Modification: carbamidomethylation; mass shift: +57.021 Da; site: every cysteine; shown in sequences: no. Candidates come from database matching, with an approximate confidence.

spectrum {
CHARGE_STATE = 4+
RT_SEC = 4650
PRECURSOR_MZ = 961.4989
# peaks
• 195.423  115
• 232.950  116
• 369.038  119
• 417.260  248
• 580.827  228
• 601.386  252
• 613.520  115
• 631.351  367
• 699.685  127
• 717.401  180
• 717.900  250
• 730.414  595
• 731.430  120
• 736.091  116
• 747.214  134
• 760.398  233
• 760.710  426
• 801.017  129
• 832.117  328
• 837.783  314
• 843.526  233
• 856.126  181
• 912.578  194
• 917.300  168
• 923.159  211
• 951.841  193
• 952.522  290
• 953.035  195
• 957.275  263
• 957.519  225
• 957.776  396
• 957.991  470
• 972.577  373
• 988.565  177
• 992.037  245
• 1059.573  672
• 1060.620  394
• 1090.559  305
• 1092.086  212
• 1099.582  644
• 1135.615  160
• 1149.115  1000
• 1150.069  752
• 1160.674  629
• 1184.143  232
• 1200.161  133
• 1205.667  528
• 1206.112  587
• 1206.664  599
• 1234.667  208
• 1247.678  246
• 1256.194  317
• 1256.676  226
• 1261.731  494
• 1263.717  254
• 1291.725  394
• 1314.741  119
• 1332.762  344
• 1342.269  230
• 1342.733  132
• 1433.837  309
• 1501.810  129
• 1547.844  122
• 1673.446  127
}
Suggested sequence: RLDQVEQELNELRETEGGTVLTATTSELEAINKR
Assignment confidence: 0.60
Explained peaks: {"417.260": "y3", "601.386": "y5", "730.414": "y6", "843.526": "y7", "1059.573": "y9", "580.827": "y10++", "631.351": "y11++", "717.401": "y13++", "699.685": "b18+++", "837.783": "b22+++", "1090.559": "b19-H2O++", "717.900": "y13++ 13C"}

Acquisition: This one is from Homo sapiens. Enzyme: trypsin. Fragmentation method: HCD.